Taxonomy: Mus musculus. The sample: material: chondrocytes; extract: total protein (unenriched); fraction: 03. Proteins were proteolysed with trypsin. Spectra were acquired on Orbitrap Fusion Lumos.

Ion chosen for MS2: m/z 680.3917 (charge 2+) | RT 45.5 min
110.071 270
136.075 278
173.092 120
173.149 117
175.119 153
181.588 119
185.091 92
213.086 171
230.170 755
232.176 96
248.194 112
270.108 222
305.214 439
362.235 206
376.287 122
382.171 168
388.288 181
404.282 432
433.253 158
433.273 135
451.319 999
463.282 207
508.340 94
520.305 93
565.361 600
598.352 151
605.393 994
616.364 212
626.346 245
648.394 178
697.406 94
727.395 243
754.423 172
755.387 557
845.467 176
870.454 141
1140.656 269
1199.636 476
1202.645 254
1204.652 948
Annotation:
y1 451.319
y2 508.340
y3 605.393
b1 362.235
b2 463.282
b3 626.346
b4 755.387
a3 598.352
a4 727.395
immonium Y 136.075
tag ion 305.214
Peptide call: [TMTpro]-GTYEPGK[TMTpro]
Assignment confidence: 99%
Molecular formula: C49[13C]14H100N10[15N]4O18 | Calculated mass: 1358.7691 Da | Matched intensity: 39% | Bond coverage: 6 of 6 | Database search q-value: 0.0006 | Residues the ladder does not order: none